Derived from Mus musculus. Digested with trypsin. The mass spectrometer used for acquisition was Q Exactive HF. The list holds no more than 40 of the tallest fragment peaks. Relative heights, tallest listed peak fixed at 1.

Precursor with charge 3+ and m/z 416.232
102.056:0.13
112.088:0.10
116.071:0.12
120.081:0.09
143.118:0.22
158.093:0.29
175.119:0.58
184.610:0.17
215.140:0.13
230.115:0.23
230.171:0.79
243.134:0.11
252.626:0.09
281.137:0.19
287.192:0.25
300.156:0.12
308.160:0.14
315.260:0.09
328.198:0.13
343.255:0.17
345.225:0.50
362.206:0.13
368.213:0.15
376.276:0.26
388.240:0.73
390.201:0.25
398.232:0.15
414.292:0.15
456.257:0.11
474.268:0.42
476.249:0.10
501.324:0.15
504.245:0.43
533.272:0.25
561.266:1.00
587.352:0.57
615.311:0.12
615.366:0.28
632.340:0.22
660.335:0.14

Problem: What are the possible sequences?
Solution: [+229.1629]-C[+57.0215]NGVLEGIR (99%)

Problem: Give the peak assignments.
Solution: 102.06: immonium E, 112.09: immonium R-NH3, 158.09: y1-NH3, 175.12: y1, 215.14: internal LE-CO, 230.17: whole tag, 243.13: internal LE, 300.16: internal LEG, 328.20: y3-NH3, 345.23: y3, 362.21: a1, 390.20: b1, 456.26: y4-H2O, 474.27: y4, 476.25: a2, 504.25: b2, 533.27: a3, 561.27: b3, 587.35: y5, 632.34: a4, 660.34: b4

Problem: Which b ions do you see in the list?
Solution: b1, b2, b3 and b4.